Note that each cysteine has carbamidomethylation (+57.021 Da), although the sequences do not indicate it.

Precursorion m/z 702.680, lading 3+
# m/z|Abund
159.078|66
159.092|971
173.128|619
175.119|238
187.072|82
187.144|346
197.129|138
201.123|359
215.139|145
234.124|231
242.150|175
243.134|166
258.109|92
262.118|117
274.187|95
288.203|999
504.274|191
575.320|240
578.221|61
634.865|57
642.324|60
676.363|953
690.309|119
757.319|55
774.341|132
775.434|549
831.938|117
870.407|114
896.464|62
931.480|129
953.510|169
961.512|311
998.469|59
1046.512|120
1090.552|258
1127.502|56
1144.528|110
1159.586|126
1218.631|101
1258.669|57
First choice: NFDNSPVLQEWVTATDIR as its M+1 isotope
P(correct): 90%
Monoisotopic mass: 2104.0225 Da
Organism: Homo sapiens
Residues whose order the peaks leave open: N1-F2, D3-S5, P6-V7, L8-Q9, T15-D16
Identified fragments: y(2)+ = 288.203, immonium W = 159.092, y(6)+ = 676.363, internal-VT-CO = 173.128, y(7)+ = 775.434, internal-VT = 201.123, y(8)+ = 961.512, y(9)+ = 1090.552, y(5)+ = 575.320, y(1)+ = 175.119, a(2)+ = 234.124, y(4)+ = 504.274, internal-LQ = 242.150, internal-PV = 197.129, b(7)+ = 774.341, b(2)+ = 262.118, b(8)-NH3+ = 870.407, b(10)+ = 1144.528, internal-QE = 258.109, b(5)+ = 578.221, b(9)-NH3+ = 998.469, b(10)-NH3+ = 1127.502, b(7)-NH3+ = 757.319

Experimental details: Source species: Homo sapiens. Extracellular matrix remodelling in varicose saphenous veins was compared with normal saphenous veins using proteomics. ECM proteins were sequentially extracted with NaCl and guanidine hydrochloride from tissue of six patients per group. Sample details: material: saphenous vein tissue; clinical group: varicose vein; extract: 4 M guanidine hydrochloride extract. Peptide fragmentation: HCD.